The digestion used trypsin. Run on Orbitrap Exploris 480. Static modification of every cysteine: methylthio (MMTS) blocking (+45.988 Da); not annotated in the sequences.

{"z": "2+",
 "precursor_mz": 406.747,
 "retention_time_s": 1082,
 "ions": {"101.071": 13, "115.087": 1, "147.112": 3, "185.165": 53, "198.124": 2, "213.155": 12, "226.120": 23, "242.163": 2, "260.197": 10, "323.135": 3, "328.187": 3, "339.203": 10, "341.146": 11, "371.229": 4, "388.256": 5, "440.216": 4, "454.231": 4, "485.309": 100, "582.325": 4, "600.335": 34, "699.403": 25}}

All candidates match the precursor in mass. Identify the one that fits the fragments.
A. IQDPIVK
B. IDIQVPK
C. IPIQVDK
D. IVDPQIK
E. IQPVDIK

Pick D, IVDPQIK. A count of matched b and y ions gives 3 for A, 2 for B, 2 for C, 7 for D and 4 for E.

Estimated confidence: almost certain
Labelled peaks: Imm-Q = 101.071 | y1 = 147.112 | a2 = 185.165 | int. PQ-CO = 198.124 | int. PQ = 226.120 | y2 = 260.197 | b3 = 328.187 | int. PQI = 339.203 | int. DPQ = 341.146 | y3-NH3 = 371.229 | y3 = 388.256 | int. VDPQ = 440.216 | int. DPQI = 454.231 | y4 = 485.309 | y5-H2O = 582.325 | y5 = 600.335 | y6 = 699.403